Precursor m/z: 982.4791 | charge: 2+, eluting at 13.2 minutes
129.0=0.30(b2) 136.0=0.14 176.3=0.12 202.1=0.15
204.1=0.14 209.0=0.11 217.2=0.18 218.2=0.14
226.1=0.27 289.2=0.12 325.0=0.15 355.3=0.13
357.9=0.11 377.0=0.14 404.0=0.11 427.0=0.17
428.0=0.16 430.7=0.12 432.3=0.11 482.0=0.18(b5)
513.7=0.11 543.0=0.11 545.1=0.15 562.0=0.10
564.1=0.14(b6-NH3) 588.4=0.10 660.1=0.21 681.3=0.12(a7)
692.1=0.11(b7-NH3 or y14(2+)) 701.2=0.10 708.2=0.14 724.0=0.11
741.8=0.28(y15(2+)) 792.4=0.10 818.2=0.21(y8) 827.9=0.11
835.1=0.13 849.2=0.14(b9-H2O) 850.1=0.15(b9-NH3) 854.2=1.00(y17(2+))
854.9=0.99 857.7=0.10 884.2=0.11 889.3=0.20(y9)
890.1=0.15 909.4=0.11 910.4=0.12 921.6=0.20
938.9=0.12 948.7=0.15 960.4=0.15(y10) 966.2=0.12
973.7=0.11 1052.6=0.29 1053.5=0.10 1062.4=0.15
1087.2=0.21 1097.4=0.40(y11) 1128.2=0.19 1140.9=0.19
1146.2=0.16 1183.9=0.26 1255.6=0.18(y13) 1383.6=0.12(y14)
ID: GAQPQVQGTHAAAAAANNMR, highly likely, 90%
Monoisotopic mass: 1962.9442 Da
Bond coverage: 9 of 19
Stretches of unproven order: G1-A2, P4-Q5, G8-T9, A13-R20

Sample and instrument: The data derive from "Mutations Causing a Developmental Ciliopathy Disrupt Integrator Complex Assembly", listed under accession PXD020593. Organisms in this study: Drosophila melanogaster and Homo sapiens. Recorded for this sample: strain: S2. Proteolysis was carried out with trypsin. Acquisition was done on Orbitrap Fusion. MS2 resolution: low (0.5 m/z tolerance).